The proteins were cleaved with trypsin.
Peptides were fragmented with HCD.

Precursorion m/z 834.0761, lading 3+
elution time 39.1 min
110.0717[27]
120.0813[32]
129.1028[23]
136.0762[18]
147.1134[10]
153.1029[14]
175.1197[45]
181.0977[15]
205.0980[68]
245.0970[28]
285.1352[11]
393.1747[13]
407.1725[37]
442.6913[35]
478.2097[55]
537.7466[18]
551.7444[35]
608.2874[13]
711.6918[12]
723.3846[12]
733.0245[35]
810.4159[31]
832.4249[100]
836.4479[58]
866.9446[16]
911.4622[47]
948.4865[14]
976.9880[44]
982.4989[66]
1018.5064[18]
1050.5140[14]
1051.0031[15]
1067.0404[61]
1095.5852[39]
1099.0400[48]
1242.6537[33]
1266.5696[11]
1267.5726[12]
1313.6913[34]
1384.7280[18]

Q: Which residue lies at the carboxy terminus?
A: Residue: arginine (R).

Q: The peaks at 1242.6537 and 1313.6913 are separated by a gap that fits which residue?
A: The peaks are 71.0376 apart, matching alanine (A) with residue mass 71.0371.

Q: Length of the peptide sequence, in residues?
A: Length: 23 residues.

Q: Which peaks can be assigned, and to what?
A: 110.0717 imm H; 120.0813 imm F; 136.0762 imm Y; 175.1197 y1; 205.0980 b2; 245.0970 PM[+15.9949] internal; 723.3846 y5; 733.0245 y20(3+); 810.4159 y6; 866.9446 y16(2+); 911.4622 y7; 948.4865 y17(2+); 976.9880 y18(2+); 982.4989 y8; 1018.5064 y19-CH4SO(2+); 1050.5140 y19(2+); 1067.0404 y20-CH4SO(2+); 1095.5852 y9; 1099.0400 y20(2+); 1242.6537 y10; 1313.6913 y11; 1384.7280 y12

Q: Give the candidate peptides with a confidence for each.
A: FGVPM[+15.9949]GYGGPHAAFLATSQEYKR 99%